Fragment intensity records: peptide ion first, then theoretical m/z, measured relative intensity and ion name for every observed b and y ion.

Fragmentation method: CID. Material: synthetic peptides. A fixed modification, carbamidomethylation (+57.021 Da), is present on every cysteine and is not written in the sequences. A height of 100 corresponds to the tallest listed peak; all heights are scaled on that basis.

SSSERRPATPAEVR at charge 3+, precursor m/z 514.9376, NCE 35
m=175.071 i=9 <b2>
m=175.119 i=9 <y1>
m=202.119 i=1 <y3++>
m=237.637 i=1 <y4++>
m=262.103 i=1 <b3>
m=274.127 i=26 <b5++>
m=274.187 i=26 <y2>
m=286.164 i=7 <y5++>
m=336.687 i=1 <y6++>
m=352.178 i=11 <b6++>
m=372.206 i=1 <y7++>
m=391.146 i=1 <b4>
m=400.704 i=5 <b7++>
m=403.230 i=4 <y3>
m=436.223 i=17 <b8++>
m=474.267 i=6 <y4>
m=486.746 i=3 <b9++>
m=498.783 i=10 <y9++>
m=535.273 i=1 <b10++>
m=547.247 i=2 <b5>
m=570.791 i=10 <b11++>
m=571.320 i=28 <y5>
m=635.313 i=100 <b12++>
m=641.355 i=3 <y11++>
m=672.367 i=6 <y6>
m=684.847 i=23 <b13++>
m=684.871 i=23 <y12++>
m=703.348 i=3 <b6>
m=728.387 i=2 <y13++>
m=743.405 i=2 <y7>
m=800.401 i=2 <b7>
m=840.457 i=10 <y8>
m=871.438 i=1 <b8>
m=972.486 i=1 <b9>
m=1069.538 i=1 <b10>
m=1269.618 i=1 <b12>

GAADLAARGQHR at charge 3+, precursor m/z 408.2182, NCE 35
m=129.066 i=4 <b2>
m=175.119 i=1 <y1>
m=200.103 i=4 <b3>
m=249.133 i=1 <y4++>
m=312.178 i=1 <y2>
m=315.130 i=2 <b4>
m=327.183 i=2 <y5++>
m=362.702 i=9 <y6++>
m=398.220 i=11 <y7++>
m=428.214 i=2 <b5>
m=440.236 i=1 <y3>
m=454.762 i=13 <y8++>
m=456.238 i=1 <b10++>
m=497.258 i=1 <y4>
m=499.251 i=1 <b6>
m=512.276 i=49 <y9++>
m=524.768 i=1 <b11++>
m=547.794 i=100 <y10++>
m=570.288 i=1 <b7>
m=583.313 i=1 <y11++>
m=653.359 i=1 <y5>
m=724.396 i=1 <y6>
m=726.389 i=1 <b8>
m=783.411 i=1 <b9>
m=908.517 i=1 <y8>
m=911.469 i=1 <b10>

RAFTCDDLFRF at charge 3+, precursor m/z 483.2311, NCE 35
m=166.086 i=24 <y1>
m=188.111 i=1 <b3++>
m=228.146 i=2 <b2>
m=235.132 i=8 <y3++>
m=238.634 i=2 <b4++>
m=291.674 i=3 <y4++>
m=318.650 i=7 <b5++>
m=322.187 i=13 <y2>
m=349.187 i=3 <y5++>
m=375.214 i=5 <b3>
m=376.163 i=14 <b6++>
m=406.701 i=5 <y6++>
m=433.677 i=20 <b7++>
m=469.256 i=100 <y3>
m=476.262 i=14 <b4>
m=490.219 i=22 <b8++>
m=537.240 i=1 <y8++>
m=563.753 i=12 <b9++>
m=582.340 i=16 <y4>
m=636.292 i=5 <b5>
m=641.803 i=61 <b10++>
m=646.292 i=2 <y10++>
m=697.367 i=11 <y5>
m=751.319 i=3 <b6>
m=812.394 i=5 <y6>
m=866.346 i=15 <b7>
m=979.430 i=1 <b8>

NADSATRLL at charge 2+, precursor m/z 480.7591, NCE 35
m=186.087 i=43 <b2>
m=245.186 i=19 <y2>
m=287.190 i=1 <y5++>
m=301.114 i=12 <b3>
m=330.706 i=1 <y6++>
m=358.670 i=25 <b7++>
m=388.146 i=22 <b4>
m=388.219 i=22 <y7++>
m=401.287 i=43 <y3>
m=415.212 i=43 <b8++>
m=423.738 i=10 <y8++>
m=459.183 i=17 <b5>
m=502.335 i=49 <y4>
m=560.231 i=6 <b6>
m=573.372 i=35 <y5>
m=660.404 i=60 <y6>
m=716.332 i=36 <b7>
m=775.431 i=100 <y7>
m=829.416 i=27 <b8>
m=846.468 i=2 <y8>

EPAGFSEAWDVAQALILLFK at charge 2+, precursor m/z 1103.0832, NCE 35
m=355.161 i=2 <b4>
m=407.265 i=13 <y3>
m=502.230 i=6 <b5>
m=520.349 i=29 <y4>
m=558.363 i=2 <y10++>
m=589.262 i=5 <b6>
m=633.433 i=18 <y5>
m=718.304 i=5 <b7>
m=744.435 i=1 <y13++>
m=746.517 i=16 <y6>
m=789.341 i=10 <b8>
m=817.555 i=23 <y7>
m=852.472 i=1 <y15++>
m=945.613 i=32 <y8>
m=954.517 i=4 <y17++>
m=975.421 i=14 <b9>
m=990.035 i=1 <y18++>
m=1016.650 i=82 <y9>
m=1038.562 i=5 <y19++>
m=1090.448 i=5 <b10>
m=1115.719 i=25 <y10>
m=1189.516 i=11 <b11>
m=1230.746 i=100 <y11>
m=1260.553 i=6 <b12>
m=1388.612 i=3 <b13>
m=1416.825 i=86 <y12>
m=1459.649 i=4 <b14>
m=1487.862 i=56 <y13>
m=1572.733 i=4 <b15>
m=1616.905 i=19 <y14>
m=1685.817 i=8 <b16>
m=1703.937 i=30 <y15>
m=1798.901 i=3 <b17>
m=1851.005 i=2 <y16>
m=1908.027 i=2 <y17>
m=1911.985 i=2 <b18>
m=1979.064 i=1 <y18>

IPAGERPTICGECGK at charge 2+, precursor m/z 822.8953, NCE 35
m=282.181 i=1 <b3>
m=339.203 i=2 <b4>
m=361.203 i=1 <b7++>
m=364.165 i=17 <y3>
m=412.175 i=1 <y7++>
m=468.245 i=4 <b5>
m=468.269 i=4 <b9++>
m=493.208 i=2 <y4>
m=511.226 i=4 <y9++>
m=548.284 i=2 <b10++>
m=550.229 i=9 <y5>
m=589.276 i=6 <y10++>
m=624.346 i=17 <b6>
m=641.316 i=5 <b12++>
m=682.308 i=21 <y12++>
m=710.260 i=23 <y6>
m=717.827 i=14 <y13++>
m=721.332 i=8 <b13++>
m=721.399 i=8 <b7>
m=749.842 i=7 <b14++>
m=766.353 i=100 <y14++>
m=924.391 i=1 <y8>
m=935.531 i=18 <b9>
m=1021.444 i=22 <y9>
m=1095.562 i=12 <b10>
m=1152.583 i=6 <b11>
m=1177.545 i=11 <y10>
m=1281.626 i=33 <b12>
m=1306.588 i=2 <y11>
m=1363.609 i=7 <y12>
m=1434.646 i=5 <y13>
m=1441.656 i=7 <b13>
m=1498.678 i=5 <b14>
m=1531.699 i=1 <y14>

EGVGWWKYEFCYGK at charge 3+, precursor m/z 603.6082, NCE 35
m=184.102 i=1 <y3++>
m=187.071 i=1 <b2>
m=204.134 i=1 <y2>
m=264.118 i=1 <y4++>
m=286.140 i=1 <b3>
m=337.652 i=7 <y5++>
m=343.161 i=1 <b4>
m=367.198 i=5 <y3>
m=402.173 i=2 <y6++>
m=422.211 i=1 <b7++>
m=483.705 i=15 <y7++>
m=503.743 i=1 <b8++>
m=527.228 i=10 <y4>
m=529.241 i=2 <b5>
m=547.752 i=13 <y8++>
m=568.264 i=4 <b9++>
m=640.792 i=100 <y9++>
m=641.798 i=27 <b10++>
m=674.297 i=34 <y5>
m=715.320 i=1 <b6>
m=721.814 i=1 <b11++>
m=733.832 i=12 <y10++>
m=762.342 i=23 <y11++>
m=803.339 i=18 <y6>
m=803.345 i=18 <b12++>
m=811.877 i=3 <y12++>
m=831.856 i=1 <b13++>
m=840.387 i=1 <y13++>
m=843.415 i=1 <b7>
m=966.403 i=8 <y7>
m=1006.478 i=1 <b8>
m=1094.498 i=1 <y8>
m=1135.521 i=1 <b9>
m=1282.589 i=1 <b10>

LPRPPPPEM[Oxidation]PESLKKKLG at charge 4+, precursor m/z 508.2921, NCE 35
m=159.113 i=1 <y3++>
m=184.126 i=1 <b3++>
m=189.123 i=1 <y2>
m=191.808 i=1 <y5+++>
m=223.160 i=1 <y4++>
m=232.653 i=7 <b4++>
m=281.179 i=21 <b5++>
m=287.208 i=1 <y5++>
m=317.218 i=1 <y3>
m=329.705 i=15 <b6++>
m=333.878 i=1 <y9+++>
m=343.750 i=1 <y6++>
m=367.245 i=2 <b3>
m=378.232 i=2 <b7++>
m=382.890 i=1 <y10+++>
m=387.266 i=2 <y7++>
m=425.904 i=1 <y11+++>
m=442.753 i=7 <b8++>
m=445.313 i=1 <y4>
m=451.787 i=2 <y8++>
m=458.255 i=6 <y12+++>
m=464.298 i=7 <b4>
m=490.606 i=8 <y13+++>
m=500.314 i=8 <y9++>
m=516.271 i=1 <b9++>
m=522.957 i=1 <y14+++>
m=529.285 i=1 <b14+++>
m=555.308 i=3 <y15+++>
m=561.351 i=1 <b5>
m=564.797 i=1 <b10++>
m=571.983 i=1 <b15+++>
m=573.408 i=1 <y5>
m=573.831 i=12 <y10++>
m=629.318 i=2 <b11++>
m=638.352 i=11 <y11++>
m=639.692 i=41 <y17+++>
m=652.376 i=2 <b17+++>
m=658.404 i=2 <b6>
m=672.834 i=1 <b12++>
m=686.879 i=100 <y12++>
m=729.376 i=1 <b13++>
m=735.405 i=13 <y13++>
m=755.456 i=1 <b7>
m=773.524 i=1 <y7>
m=793.424 i=1 <b14++>
m=832.458 i=1 <y15++>
m=857.471 i=1 <b15++>
m=884.499 i=1 <b8>
m=902.567 i=1 <y8>
m=959.035 i=1 <y17++>
m=978.061 i=1 <b17++>
m=999.620 i=1 <y9>
m=1031.534 i=1 <b9>
m=1146.655 i=1 <y10>
m=1257.630 i=1 <b11>

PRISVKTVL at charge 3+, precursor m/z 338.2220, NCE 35
m=132.102 i=1 <y1>
m=227.642 i=3 <b4++>
m=230.660 i=1 <y4++>
m=280.194 i=3 <y5++>
m=323.710 i=31 <y6++>
m=332.218 i=1 <y3>
m=367.245 i=3 <b3>
m=380.252 i=1 <y7++>
m=391.748 i=13 <b7++>
m=441.282 i=100 <b8++>
m=454.277 i=8 <b4>
m=458.303 i=6 <y8++>
m=460.313 i=11 <y4>
m=553.346 i=13 <b5>
m=559.381 i=4 <y5>
m=646.413 i=1 <y6>
m=681.441 i=10 <b6>
m=759.497 i=1 <y7>
m=782.488 i=1 <b7>

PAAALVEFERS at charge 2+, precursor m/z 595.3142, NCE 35
m=169.097 i=3 <b2>
m=240.134 i=21 <b3>
m=262.151 i=6 <y2>
m=311.171 i=30 <b4>
m=391.194 i=9 <y3>
m=424.255 i=44 <b5>
m=440.232 i=1 <y7++>
m=475.751 i=1 <y8++>
m=511.269 i=1 <y9++>
m=523.324 i=33 <b6>
m=538.262 i=29 <y4>
m=542.793 i=100 <b10++>
m=546.788 i=1 <y10++>
m=652.366 i=14 <b7>
m=667.305 i=69 <y5>
m=766.373 i=92 <y6>
m=799.435 i=6 <b8>
m=879.457 i=42 <y7>
m=928.477 i=6 <b9>
m=950.494 i=21 <y8>
m=1021.531 i=33 <y9>
m=1084.579 i=1 <b10>
m=1092.568 i=7 <y10>